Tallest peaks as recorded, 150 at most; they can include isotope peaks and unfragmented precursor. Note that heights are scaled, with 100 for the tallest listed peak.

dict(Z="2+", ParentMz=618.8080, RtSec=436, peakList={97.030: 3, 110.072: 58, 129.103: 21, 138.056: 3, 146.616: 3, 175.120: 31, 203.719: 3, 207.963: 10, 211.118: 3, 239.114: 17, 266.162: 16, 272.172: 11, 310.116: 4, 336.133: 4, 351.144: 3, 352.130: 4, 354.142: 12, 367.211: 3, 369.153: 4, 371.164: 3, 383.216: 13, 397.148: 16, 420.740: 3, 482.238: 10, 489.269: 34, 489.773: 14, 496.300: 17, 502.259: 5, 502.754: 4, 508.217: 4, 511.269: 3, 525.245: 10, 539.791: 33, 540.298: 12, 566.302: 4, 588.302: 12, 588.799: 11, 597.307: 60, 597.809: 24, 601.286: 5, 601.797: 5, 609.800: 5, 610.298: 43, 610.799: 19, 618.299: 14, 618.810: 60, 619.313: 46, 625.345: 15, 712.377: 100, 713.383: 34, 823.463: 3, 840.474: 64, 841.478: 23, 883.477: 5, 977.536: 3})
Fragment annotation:
* 110.072 = imm H
* 175.120 = y(1)+
* 211.118 = TH-CO internal
* 239.114 = TH internal
* 266.162 = HK internal
* 367.211 = THK internal
* 369.153 = a(3)+
* 371.164 = b(6)++
* 383.216 = y(3)+
* 397.148 = b(3)+
* 420.740 = y(7)++
* 482.238 = HKSE internal
* 489.269 = y(8)++
* 489.773 = y(8)++ 13C
* 496.300 = y(4)+
* 508.217 = b(4)-NH3+
* 525.245 = b(4)+
* 539.791 = y(9)++
* 540.298 = y(9)++ 13C
* 609.800 = prec-H2O++
* 610.298 = prec-NH3++
* 610.799 = prec-NH3++ 13C
* 618.810 = prec++
* 619.313 = prec++ 13C
* 625.345 = y(5)+
* 712.377 = y(6)+
* 713.383 = y(6)+ 13C
* 840.474 = y(7)+
* 841.478 = y(7)+ 13C
* 977.536 = y(8)+
Ranked matches:
  [+43.0058]-DTHKSEIAHR (0.80)

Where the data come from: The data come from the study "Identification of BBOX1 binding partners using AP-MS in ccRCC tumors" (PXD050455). Organism: Homo sapiens. Conditions of this sample: material: cell-derived xenograft tumor; extract: HA-agarose immunoprecipitate, tryptic digest. Peptides were produced with trypsin as the protease. Setup: Q Exactive HF, HCD.